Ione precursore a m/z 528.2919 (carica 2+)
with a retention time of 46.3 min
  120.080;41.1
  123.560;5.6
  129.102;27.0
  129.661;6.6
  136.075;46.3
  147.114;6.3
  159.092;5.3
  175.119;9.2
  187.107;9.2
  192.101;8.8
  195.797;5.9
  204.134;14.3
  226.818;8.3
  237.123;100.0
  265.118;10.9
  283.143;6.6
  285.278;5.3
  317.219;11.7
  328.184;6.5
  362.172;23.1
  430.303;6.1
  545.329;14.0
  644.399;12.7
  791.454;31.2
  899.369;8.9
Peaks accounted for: {"y1": 147.114, "y2": 204.134, "y3": 317.219, "y4": 430.303, "y5": 545.329, "y6": 644.399, "b2": 265.118, "y1-H2O": 129.102, "y2-NH3": 187.107, "a2": 237.123, "internal VDL": 328.184, "internal FVD": 362.172, "immonium F": 120.080, "immonium Y": 136.075}
Sequences that fit:
#1 TYFVDLLGK: high
Mods: none
Molecular formula: C51H78N10O14
Precursor error: -0.6 ppm
Measured neutral mass: 1054.569 Da
Residues the ladder does not order: T1-Y2

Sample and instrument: Material from Olea europaea subsp. europaea was analysed. The sample: strain: cultivar Galega vulgar, embryogenic line; material: conditioned culture medium (secretome). Proteolysis was carried out with trypsin. MS/MS acquired on Orbitrap Exploris 240.